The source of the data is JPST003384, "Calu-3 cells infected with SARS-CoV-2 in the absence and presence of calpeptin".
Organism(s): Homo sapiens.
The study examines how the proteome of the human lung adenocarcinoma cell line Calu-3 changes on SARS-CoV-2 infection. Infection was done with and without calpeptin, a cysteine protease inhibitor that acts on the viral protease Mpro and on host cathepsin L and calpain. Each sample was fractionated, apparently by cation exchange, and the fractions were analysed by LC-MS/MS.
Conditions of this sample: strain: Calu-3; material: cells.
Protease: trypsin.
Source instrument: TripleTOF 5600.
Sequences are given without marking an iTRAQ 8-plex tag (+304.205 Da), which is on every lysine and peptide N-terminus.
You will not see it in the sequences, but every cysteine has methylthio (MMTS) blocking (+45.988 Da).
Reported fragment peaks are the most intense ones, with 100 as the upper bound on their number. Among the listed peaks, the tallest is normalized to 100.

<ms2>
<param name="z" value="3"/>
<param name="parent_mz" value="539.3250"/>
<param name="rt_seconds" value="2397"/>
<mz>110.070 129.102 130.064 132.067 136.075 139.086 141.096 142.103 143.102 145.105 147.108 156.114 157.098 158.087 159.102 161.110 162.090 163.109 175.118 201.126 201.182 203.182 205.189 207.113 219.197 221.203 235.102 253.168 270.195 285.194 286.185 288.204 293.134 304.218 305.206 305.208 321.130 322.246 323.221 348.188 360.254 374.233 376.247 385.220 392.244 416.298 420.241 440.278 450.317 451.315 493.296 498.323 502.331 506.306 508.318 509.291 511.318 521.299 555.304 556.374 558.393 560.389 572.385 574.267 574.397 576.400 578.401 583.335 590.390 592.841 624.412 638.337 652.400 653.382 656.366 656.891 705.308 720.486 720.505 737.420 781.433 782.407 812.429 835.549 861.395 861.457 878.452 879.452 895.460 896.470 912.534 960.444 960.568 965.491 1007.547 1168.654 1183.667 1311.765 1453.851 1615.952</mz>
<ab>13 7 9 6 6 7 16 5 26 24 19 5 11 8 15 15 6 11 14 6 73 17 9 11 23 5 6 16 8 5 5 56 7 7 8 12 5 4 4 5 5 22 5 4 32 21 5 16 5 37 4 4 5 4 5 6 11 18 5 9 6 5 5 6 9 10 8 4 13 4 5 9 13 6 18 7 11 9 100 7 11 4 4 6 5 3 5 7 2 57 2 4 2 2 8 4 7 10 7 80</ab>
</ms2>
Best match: SFLEDIRK
Certainty: very high, 99%
Competing matches: n/a
Molecular formula: C59[13C]14H122N18[15N]2O20 | Calculated mass: 1614.9555 Da | Error: -1.4 ppm | Protein match: 6-phosphogluconate dehydrogenase, decarboxylating (PGD, P52209) | Location: 318-325 | Organism: Homo sapiens | Observed mass: 1614.953 Da
Fragment assignments:
451.315 → y1 +K
304.218 → y2++ +R
720.505 → y3 +I
392.244 → b1 +S
652.400 → b3 +FL
781.433 → b4 +E
896.470 → b5 +D
583.335 → b7++ +IR
590.390 → y2-NH3
521.299 → b2-H2O
878.452 → b5-H2O
511.318 → a2
624.412 → a3
385.220 → internal DIR